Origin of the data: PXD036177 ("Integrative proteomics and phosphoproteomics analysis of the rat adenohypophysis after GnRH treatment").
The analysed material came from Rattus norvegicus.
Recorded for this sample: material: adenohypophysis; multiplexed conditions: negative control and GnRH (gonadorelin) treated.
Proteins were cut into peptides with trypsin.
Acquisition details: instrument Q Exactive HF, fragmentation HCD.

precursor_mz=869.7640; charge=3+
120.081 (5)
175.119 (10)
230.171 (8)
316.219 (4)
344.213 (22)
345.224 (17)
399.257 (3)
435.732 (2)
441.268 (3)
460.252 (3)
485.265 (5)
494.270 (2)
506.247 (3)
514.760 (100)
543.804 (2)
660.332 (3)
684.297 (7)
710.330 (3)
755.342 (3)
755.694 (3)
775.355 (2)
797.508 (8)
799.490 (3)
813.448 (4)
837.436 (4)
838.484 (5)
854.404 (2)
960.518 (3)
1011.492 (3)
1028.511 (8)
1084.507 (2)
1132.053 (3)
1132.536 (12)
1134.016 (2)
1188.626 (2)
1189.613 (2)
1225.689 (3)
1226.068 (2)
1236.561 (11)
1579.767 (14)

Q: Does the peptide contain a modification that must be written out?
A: Yes, as follows: a TMT 6/10/11-plex tag on the N-terminus.

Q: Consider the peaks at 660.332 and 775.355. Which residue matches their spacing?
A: Gap of 115.023 observed, consistent with residue mass 115.027 for aspartate (D).

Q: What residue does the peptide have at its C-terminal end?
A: R, that is, arginine.

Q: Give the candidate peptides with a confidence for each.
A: [TMT6plex]-NPPGFAFVEFEDPRDAEDAVR
Probability correct: 99%

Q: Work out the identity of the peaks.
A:
120.081  immonium F
175.119  y1+
230.171  whole tag
316.219  a1+
344.213  b1+
345.224  y3+
441.268  b2+
460.252  y4+
506.247  y9-NH3++
514.760  y9++
660.332  y6+
684.297  int. PRDAED
710.330  y12++
775.355  y7+
813.448  b6+
960.518  b7+
1011.492  y9-NH3+
1028.511  y9+
1132.536  y20++
1188.626  b9+
1579.767  b12+

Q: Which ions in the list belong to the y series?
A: y1, y3, y4, y6, y7, y9, y12 and y20.